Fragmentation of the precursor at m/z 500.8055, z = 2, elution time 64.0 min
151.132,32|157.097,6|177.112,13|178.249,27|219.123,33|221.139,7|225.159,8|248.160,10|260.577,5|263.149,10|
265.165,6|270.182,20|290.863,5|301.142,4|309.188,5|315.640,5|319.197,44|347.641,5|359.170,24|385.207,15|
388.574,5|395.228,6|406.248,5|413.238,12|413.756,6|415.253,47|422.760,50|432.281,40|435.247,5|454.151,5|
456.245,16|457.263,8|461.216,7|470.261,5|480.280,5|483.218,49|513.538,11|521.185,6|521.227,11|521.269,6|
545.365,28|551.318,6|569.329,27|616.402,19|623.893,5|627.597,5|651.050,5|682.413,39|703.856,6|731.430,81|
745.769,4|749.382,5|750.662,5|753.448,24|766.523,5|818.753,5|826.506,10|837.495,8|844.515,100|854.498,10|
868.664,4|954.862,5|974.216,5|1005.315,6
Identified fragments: {"157.097": "b2+", "248.160": "y2+", "270.182": "b3+", "319.197": "y3+", "385.207": "b4+", "413.238": "internal LDAI", "413.756": "y8-H2O++", "415.253": "y4-NH3+", "422.760": "y8++", "432.281": "y4+", "456.245": "b5+", "545.365": "y5+", "551.318": "b6-H2O+", "569.329": "b6+", "616.402": "y6+", "682.413": "b7+", "731.430": "y7+", "753.448": "b8+", "826.506": "y8-H2O+", "844.515": "y8+", "854.498": "b9+"}
Peptide call: GVLDAILATK (0.99)
Modifications: none | Calculated mass: 999.5964 Da | Precursor mass error: +0.0 ppm | Bonds covered: 8 of 9 | Organism: Homo sapiens

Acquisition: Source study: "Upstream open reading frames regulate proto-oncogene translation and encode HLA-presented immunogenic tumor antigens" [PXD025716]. The sample originates from Homo sapiens. Sample conditions: material: CD34-enriched hematopoietic progenitor cells from mobilized blood; clinical group: benign (no hematological malignancy); extract: HLA class I peptides (W6/32 immunoaffinity); method: nano-LC-MS/MS, Orbitrap Fusion Lumos, CID, positive. Protease treatment was omitted before the peptides were measured. MS/MS fragmentation: CID.